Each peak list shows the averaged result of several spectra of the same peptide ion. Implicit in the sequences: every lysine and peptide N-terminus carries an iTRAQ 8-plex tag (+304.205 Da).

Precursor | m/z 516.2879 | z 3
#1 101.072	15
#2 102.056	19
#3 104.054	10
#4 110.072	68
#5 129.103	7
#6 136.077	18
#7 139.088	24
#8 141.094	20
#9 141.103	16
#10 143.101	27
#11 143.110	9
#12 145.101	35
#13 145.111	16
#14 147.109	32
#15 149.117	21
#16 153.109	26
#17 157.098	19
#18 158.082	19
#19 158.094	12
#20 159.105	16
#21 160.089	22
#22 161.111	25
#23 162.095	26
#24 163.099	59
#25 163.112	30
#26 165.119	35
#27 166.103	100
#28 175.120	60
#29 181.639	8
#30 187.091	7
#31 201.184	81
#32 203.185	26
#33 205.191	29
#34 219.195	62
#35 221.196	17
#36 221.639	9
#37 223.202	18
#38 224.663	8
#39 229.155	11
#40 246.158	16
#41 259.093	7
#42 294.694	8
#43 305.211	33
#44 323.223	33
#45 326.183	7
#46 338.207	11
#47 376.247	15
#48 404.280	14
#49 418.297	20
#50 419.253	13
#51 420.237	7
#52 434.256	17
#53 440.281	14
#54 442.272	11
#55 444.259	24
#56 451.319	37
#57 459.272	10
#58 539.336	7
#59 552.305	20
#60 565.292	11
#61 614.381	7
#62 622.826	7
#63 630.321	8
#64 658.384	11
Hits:
1. VRDIEADTPAR	90%
Calculated mass: 1545.8418 Da
Explained intensity: 17%
Cleavages seen: 6 of 10
Protein: Quinone-dependent D-lactate dehydrogenase (dld, P06149)
Protein positions: 232-242
Taxon: Escherichia coli
Order taken from the database: R2-D3, I4-E5, A6-D7, T8-P9
Peak labels:
#1 101.072	15 [unknown]
#2 102.056	19 [imm(E)]
#3 104.054	10 [unknown]
#4 110.072	68 [unknown]
#5 129.103	7 [unknown]
#6 136.077	18 [unknown]
#7 139.088	24 [unknown]
#8 141.094	20 [unknown]
#9 141.103	16 [unknown]
#10 143.101	27 [unknown]
#11 143.110	9 [unknown]
#12 145.101	35 [unknown]
#13 145.111	16 [unknown]
#14 147.109	32 [unknown]
#15 149.117	21 [unknown]
#16 153.109	26 [unknown]
#17 157.098	19 [unknown]
#18 158.082	19 [unknown]
#19 158.094	12 [y1-NH3+]
#20 159.105	16 [unknown]
#21 160.089	22 [unknown]
#22 161.111	25 [unknown]
#23 162.095	26 [unknown]
#24 163.099	59 [unknown]
#25 163.112	30 [unknown]
#26 165.119	35 [unknown]
#27 166.103	100 [unknown]
#28 175.120	60 [y1+]
#29 181.639	8 [unknown]
#30 187.091	7 [unknown]
#31 201.184	81 [unknown]
#32 203.185	26 [unknown]
#33 205.191	29 [unknown]
#34 219.195	62 [unknown]
#35 221.196	17 [unknown]
#36 221.639	9 [unknown]
#37 223.202	18 [unknown]
#38 224.663	8 [unknown]
#39 229.155	11 [unknown]
#40 246.158	16 [y2+]
#41 259.093	7 [unknown]
#42 294.694	8 [unknown]
#43 305.211	33 [cleaved tag]
#44 323.223	33 [unknown]
#45 326.183	7 [y3-NH3+]
#46 338.207	11 [b3++]
#47 376.247	15 [unknown]
#48 404.280	14 [b1+]
#49 418.297	20 [unknown]
#50 419.253	13 [unknown]
#51 420.237	7 [unknown]
#52 434.256	17 [unknown]
#53 440.281	14 [unknown]
#54 442.272	11 [unknown]
#55 444.259	24 [y4+]
#56 451.319	37 [unknown]
#57 459.272	10 [b5++]
#58 539.336	7 [unknown]
#59 552.305	20 [b7++]
#60 565.292	11 [unknown]
#61 614.381	7 [unknown]
#62 622.826	7 [unknown]
#63 630.321	8 [y6+]
#64 658.384	11 [b3-NH3+]

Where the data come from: Source organism: Escherichia coli. For these spectra the fragmentation method was HCD.